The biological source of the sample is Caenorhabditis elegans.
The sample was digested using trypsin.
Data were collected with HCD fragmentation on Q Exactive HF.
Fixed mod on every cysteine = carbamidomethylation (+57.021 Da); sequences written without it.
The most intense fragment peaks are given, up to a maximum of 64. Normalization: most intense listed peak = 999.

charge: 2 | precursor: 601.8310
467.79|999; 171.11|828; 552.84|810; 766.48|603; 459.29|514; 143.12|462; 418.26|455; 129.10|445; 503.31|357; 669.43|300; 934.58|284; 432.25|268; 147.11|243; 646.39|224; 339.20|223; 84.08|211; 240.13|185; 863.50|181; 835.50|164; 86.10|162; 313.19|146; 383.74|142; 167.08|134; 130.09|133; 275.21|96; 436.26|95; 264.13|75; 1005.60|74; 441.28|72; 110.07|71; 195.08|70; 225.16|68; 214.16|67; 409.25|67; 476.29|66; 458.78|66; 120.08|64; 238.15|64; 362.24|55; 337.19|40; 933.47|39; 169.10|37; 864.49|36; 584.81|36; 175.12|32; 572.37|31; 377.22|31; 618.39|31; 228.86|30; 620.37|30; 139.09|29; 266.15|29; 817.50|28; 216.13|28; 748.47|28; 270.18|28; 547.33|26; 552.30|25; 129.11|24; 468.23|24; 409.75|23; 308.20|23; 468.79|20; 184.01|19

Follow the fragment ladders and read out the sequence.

The precursor at m/z 601.8310 with charge 2+ has a neutral mass of 1201.647 Da.

y series | from C-terminus | start H2O + H+ (19.018):
y1 147.11: +128.09 = K
y2 275.21: +128.10 = K
y3 362.24: +87.03 = S
y4 459.29: +97.05 = P
y5 572.37: +113.08 = L/I
y6 669.43: +97.06 = P
y7 766.48: +97.05 = P
y8 933.47: +166.99 = S(+79.97)
Delta mass, final y ion to intact peptide (MH+): 269.18 = a gap (could be L/I + R, in either order)

b series, read from the N-terminus, starting from a proton (1.007):
b2 171.11: +170.10 = a gap (could be A + V, or G + L/I, in either order)
b3 270.18: +99.07 = V

Putting the steps together: {170.10}VS(+79.97)PPLPSKK. This is not a full sequence. Any L could be I.

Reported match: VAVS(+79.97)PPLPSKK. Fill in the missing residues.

The gap of 170.10 is VA, calculated 170.106.
The peptide's calculated mass is 1201.647 Da.

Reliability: 99%
Fragment annotation:
imm. K-NH3 84.08
imm. L/I 86.10
y1-H2O 129.10
y1-NH3 130.09
a2 143.12
y1 147.11
b2 171.11
internal SK 216.13
b3 270.18
y2 275.21
internal PPL 308.20
internal PSK 313.19
b4-H3PO4 339.20
y3 362.24
y7++ 383.74
y8-H3PO4++ 418.26
b5-H3PO4 436.26
y4-H2O 441.28
y4 459.29
y9-H3PO4++ 467.79
y10-H3PO4++ 503.31
y10++ 552.30
precursor-H3PO4++ 552.84
y5 572.37
b7-H3PO4 646.39
y6 669.43
y7-H2O 748.47
y7 766.48
y8-H3PO4 835.50
y8 933.47
y9-H3PO4 934.58
y10-H3PO4 1005.60